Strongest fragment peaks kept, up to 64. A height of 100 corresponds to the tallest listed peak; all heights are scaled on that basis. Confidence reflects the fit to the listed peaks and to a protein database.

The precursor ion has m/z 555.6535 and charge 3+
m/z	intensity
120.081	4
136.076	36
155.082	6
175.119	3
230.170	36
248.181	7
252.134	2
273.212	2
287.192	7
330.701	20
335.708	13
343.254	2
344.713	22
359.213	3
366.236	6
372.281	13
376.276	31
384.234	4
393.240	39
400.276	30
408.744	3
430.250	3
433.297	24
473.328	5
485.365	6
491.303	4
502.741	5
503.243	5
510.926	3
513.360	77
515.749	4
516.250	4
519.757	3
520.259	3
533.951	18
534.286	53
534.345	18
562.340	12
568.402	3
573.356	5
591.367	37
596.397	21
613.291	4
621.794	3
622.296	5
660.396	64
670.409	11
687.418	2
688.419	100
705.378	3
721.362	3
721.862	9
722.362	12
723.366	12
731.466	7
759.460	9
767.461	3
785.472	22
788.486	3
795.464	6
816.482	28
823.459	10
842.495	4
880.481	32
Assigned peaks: 376.28 y_1, 433.30 y_2, 534.35 y_3, 591.37 y_4, 688.42 y_5, 344.71 y_5^2, 785.47 y_6, 393.24 y_6^2, 842.50 y_7, 287.19 b_1, 400.28 b_2, 513.36 b_3, 660.40 b_4, 823.46 b_5, 880.48 b_6, 573.36 y_4-H2O, 670.41 y_5-H2O, 335.71 y_5-H2O^2, 767.46 y_6-H2O, 384.23 y_6-H2O^2, 596.40 b_4-CH4SO, 759.46 b_5-CH4SO, 816.48 b_6-CH4SO, 372.28 a_2, 485.37 a_3, 795.46 a_5, 155.08 internal GP, 252.13 internal GPP, 136.08 imm(Y), 230.17 tag ion
Proposed peptide: [TMT6plex]-GILM[Oxidation]YGPPGTGK[TMT6plex], confident
Theoretical neutral mass: 1663.9373 Da
Cleavages seen: 11 of 11
Precursor neutral mass: 1663.939 Da

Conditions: The sample originates from Drosophila melanogaster. Sample details: run type: fraction series; strain: w1118; material: thorax (skeletal muscle), male; mixed conditions: age 1 week and 8 weeks; fraction: 15. Digestion was done with trypsin. The fragmentation method was HCD, and the measurements were made on Orbitrap Fusion.